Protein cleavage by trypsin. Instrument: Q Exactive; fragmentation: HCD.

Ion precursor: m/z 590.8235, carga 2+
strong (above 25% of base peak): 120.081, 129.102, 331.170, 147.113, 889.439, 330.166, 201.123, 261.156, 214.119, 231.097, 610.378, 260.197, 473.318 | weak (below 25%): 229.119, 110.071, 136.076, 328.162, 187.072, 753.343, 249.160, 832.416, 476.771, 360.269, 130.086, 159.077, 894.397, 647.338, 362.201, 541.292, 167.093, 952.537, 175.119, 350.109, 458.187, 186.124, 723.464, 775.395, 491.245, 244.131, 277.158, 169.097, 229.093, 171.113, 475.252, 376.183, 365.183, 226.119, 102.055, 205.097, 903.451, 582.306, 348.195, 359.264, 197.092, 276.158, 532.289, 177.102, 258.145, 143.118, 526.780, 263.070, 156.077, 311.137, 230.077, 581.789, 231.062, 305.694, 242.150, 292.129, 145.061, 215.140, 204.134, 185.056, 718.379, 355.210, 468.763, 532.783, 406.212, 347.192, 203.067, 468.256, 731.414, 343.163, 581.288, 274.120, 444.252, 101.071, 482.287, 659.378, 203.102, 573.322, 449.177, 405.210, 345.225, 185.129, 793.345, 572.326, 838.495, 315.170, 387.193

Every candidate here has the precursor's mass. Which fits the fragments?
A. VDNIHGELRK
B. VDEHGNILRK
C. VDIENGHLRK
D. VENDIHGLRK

Best fit: D

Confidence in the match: 99%
Fragment ions:
  147.113 y1
  473.318 y4
  610.378 y5
  305.694 y5^2
  723.464 y6
  838.495 y7
  952.537 y8
  476.771 y8^2
  541.292 y9^2
  229.119 b2
  343.163 b3
  458.187 b4
  129.102 y1-18
  130.086 y1-17
  468.256 y8-17^2
  532.289 y9-18^2
  532.783 y9-17^2
  201.123 a2
  315.170 a3
  582.306 parent-17^2
  102.055 imm. E
  110.071 imm. H